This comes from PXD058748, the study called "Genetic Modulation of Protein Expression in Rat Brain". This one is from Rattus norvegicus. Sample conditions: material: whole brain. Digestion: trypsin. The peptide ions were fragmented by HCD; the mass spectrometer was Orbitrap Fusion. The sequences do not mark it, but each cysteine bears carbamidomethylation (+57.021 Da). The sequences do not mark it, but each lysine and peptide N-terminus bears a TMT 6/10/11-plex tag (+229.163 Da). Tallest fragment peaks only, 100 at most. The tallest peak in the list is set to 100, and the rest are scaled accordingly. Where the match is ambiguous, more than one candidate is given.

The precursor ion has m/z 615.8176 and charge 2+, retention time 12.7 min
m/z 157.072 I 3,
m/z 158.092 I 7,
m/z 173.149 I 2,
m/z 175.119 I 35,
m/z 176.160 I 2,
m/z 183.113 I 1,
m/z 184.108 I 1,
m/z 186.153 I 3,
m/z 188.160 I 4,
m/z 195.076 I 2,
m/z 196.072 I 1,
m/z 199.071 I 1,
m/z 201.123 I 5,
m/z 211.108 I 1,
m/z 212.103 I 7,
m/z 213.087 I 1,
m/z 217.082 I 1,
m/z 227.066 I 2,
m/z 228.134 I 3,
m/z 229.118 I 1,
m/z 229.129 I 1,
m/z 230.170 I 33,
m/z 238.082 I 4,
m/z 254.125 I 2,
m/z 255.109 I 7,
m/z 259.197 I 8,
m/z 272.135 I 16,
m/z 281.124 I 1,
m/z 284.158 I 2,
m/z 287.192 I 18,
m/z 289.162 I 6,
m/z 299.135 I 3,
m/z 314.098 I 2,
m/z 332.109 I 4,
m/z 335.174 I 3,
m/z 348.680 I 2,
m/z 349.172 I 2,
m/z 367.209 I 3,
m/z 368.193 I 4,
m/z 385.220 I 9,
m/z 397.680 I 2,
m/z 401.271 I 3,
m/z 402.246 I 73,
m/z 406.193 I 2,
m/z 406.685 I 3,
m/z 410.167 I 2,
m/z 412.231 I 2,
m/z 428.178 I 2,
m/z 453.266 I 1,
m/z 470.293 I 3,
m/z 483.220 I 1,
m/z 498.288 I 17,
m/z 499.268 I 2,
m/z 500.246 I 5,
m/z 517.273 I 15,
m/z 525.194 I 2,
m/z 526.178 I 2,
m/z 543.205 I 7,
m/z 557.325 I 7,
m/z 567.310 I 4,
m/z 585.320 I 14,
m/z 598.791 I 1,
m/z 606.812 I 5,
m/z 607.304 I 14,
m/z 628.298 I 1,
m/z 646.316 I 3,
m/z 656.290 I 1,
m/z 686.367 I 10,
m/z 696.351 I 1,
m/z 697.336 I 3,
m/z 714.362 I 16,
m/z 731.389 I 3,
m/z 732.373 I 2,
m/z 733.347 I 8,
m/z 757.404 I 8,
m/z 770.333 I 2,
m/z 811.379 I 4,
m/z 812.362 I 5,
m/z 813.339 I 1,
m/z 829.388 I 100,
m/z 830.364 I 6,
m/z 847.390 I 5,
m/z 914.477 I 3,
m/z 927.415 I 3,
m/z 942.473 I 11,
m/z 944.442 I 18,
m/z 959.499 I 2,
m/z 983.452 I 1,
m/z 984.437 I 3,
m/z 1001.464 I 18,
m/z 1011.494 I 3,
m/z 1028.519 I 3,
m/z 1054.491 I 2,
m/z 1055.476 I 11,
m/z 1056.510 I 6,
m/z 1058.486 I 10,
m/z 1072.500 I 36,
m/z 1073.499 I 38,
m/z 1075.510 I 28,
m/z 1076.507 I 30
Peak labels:
* 158.092 = y1-NH3
* 175.119 = y1
* 184.108 = internal PN-CO
* 199.071 = internal SE-H2O
* 201.123 = internal DL-CO
* 212.103 = internal PN
* 217.082 = internal SE
* 228.134 = internal LN
* 229.118 = internal DL
* 230.170 = whole tag
* 259.197 = a1
* 272.135 = y2-NH3
* 281.124 = internal PNS-H2O
* 287.192 = b1
* 289.162 = y2
* 299.135 = internal PNS
* 314.098 = internal SED-H2O
* 332.109 = internal SED
* 385.220 = y3-NH3
* 402.246 = y3
* 428.178 = internal PNSE
* 470.293 = a3
* 498.288 = b3
* 500.246 = y4-NH3
* 517.273 = y4
* 543.205 = internal PNSED
* 557.325 = a4
* 567.310 = b4-H2O
* 585.320 = b4
* 606.812 = prec-H2O(2+)
* 607.304 = prec-NH3(2+)
* 646.316 = y5
* 656.290 = internal PNSEDL
* 686.367 = a5
* 696.351 = b5-H2O
* 697.336 = b5-NH3
* 714.362 = b5
* 733.347 = y6
* 811.379 = b6-H2O
* 812.362 = b6-NH3
* 829.388 = b6
* 830.364 = y7-NH3
* 847.390 = y7
* 914.477 = a7
* 927.415 = y8-NH3
* 942.473 = b7
* 944.442 = y8
* 1028.519 = a8
* 1056.510 = b8
Top hit: GPNSEDLNR
Confidence: very high, 99%
Alternatives: none close
Mods: only the fixed ones
Formula: C47[13C]4H84N15[15N]O19
Theoretical neutral mass: 1229.6203 Da
Explained intensity: 66%
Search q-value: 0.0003
Order not fixed by the main ion series: none